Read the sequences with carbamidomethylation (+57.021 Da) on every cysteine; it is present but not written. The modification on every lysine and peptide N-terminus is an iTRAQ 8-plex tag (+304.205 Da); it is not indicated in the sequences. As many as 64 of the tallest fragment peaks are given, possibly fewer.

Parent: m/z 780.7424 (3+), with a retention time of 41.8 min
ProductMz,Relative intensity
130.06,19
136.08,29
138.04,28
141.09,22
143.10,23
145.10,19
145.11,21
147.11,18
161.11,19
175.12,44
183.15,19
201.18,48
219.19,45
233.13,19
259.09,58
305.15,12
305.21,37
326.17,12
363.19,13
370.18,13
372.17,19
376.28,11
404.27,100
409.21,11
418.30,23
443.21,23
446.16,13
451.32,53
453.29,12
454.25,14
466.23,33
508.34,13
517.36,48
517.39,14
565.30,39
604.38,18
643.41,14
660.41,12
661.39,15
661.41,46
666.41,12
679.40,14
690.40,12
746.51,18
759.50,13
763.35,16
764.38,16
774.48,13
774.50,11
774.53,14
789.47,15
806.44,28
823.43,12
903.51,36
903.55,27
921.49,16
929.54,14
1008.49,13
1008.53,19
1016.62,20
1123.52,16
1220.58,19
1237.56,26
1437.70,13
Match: VISGIEISNDSDQIVGSFR
How sure: 0.99
Lower-ranked matches: none close
PTMs: only the fixed ones
Precursor error: -9.5 ppm
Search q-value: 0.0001
Protein: GYF domain-containing protein (Ahy_B06g084684, A0A444YSH4)
Peak identities: y1+ 175.12, y3+ 409.21, y4+ 466.23, y5+ 565.30, y7+ 806.44, y8+ 921.49, y9+ 1008.53, y10+ 1123.52, y11+ 1237.56, y13+ 1437.70, b1+ 404.27, b2+ 517.36, b4+ 661.41, b5+ 774.50, b6+ 903.55, b7+ 1016.62, y2-NH3+ 305.15, b4-H2O+ 643.41, a1+ 376.28

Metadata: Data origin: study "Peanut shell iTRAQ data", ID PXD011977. Organism(s): Arachis hypogaea. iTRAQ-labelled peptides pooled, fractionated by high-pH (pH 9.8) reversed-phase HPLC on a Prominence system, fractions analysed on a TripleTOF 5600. Experimental condition: run type: fraction series; material: shell; extract: high-pH reversed-phase peptide fraction; itraq channels: mixed treatment conditions. Protease used: trypsin. Tandem mass spectra were obtained on TripleTOF 5600.